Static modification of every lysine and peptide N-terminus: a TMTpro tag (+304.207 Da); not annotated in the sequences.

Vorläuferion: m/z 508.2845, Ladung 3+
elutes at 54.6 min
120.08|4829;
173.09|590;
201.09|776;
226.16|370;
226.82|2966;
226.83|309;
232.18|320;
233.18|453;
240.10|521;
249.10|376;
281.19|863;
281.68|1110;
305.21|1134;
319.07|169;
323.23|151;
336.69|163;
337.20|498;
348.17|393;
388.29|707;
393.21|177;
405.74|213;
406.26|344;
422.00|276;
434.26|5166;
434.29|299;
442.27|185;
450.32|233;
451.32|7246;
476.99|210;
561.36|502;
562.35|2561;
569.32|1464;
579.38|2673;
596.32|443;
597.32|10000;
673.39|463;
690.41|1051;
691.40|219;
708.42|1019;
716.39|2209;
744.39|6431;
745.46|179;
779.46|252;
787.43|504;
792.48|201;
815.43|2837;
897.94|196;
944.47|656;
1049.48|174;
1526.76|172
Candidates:
1. EYFAEQK - confident
Modified residues: only the fixed ones; Molecular formula: C58[13C]14H109N11[15N]4O20; Mass error: -0.5 ppm; Explained intensity: 83%; Observed mass: 1521.832 Da; Order not shown by the fragments: none
Annotation: y1 at 451.32, y1++ at 226.16, y2 at 579.38, y3 at 708.42, y4 at 779.46, b1 at 434.26, b2 at 597.32, b3 at 744.39, b4 at 815.43, b5 at 944.47, y1-NH3 at 434.29, y2-H2O at 561.36, y2-NH3 at 562.35, y2-NH3++ at 281.68, y3-H2O at 690.41, y3-NH3 at 691.40, a1 at 406.26, a2 at 569.32, a3 at 716.39, a4 at 787.43, internal-AE-CO at 173.09, internal-AE at 201.09, imm F at 120.08, intact tag at 305.21

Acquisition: Protease: trypsin. Recorded on Orbitrap Fusion Lumos.